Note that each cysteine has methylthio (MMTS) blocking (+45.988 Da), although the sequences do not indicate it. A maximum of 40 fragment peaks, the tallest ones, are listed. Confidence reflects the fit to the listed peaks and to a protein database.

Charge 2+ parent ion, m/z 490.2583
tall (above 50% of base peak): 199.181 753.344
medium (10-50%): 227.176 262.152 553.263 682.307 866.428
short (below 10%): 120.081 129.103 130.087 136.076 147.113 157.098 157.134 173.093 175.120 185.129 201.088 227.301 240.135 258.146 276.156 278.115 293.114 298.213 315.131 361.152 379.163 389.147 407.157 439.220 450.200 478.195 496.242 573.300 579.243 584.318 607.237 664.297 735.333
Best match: ILAEGGYEK
Posterior probability: 0.99
Formula: C44H70N10O15
Precursor error: -0.2 ppm
Backbone bonds with an ion: 8 of 8
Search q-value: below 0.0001
Precursor neutral mass: 978.502 Da
Residues the ladder does not order: none
Ion assignments:
| m/z | ion |
|---|---|
| 129.103 | y1-H2O |
| 130.087 | y1-NH3 |
| 136.076 | immonium Y |
| 147.113 | y1 |
| 157.134 | int. LA-CO |
| 173.093 | int. AE-CO |
| 185.129 | int. LA |
| 199.181 | a2 |
| 201.088 | int. AE |
| 227.176 | b2 |
| 258.146 | y2-H2O |
| 276.156 | y2 |
| 278.115 | int. GGY |
| 293.114 | int. YE |
| 298.213 | b3 |
| 315.131 | int. AEGG |
| 407.157 | int. EGGY |
| 439.220 | y3 |
| 496.242 | y4 |
| 553.263 | y5 |
| 664.297 | y6-H2O |
| 682.307 | y6 |
| 735.333 | y7-H2O |
| 753.344 | y7 |
| 866.428 | y8 |

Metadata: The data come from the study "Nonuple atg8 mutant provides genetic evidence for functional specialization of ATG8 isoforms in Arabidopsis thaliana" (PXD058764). Organism(s): Arabidopsis thaliana. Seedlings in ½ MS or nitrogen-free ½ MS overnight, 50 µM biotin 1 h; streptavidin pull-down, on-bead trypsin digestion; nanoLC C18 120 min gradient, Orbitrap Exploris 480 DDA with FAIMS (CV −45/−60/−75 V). The sample was digested using trypsin. How were the spectra acquired? On Orbitrap Exploris 480, using HCD.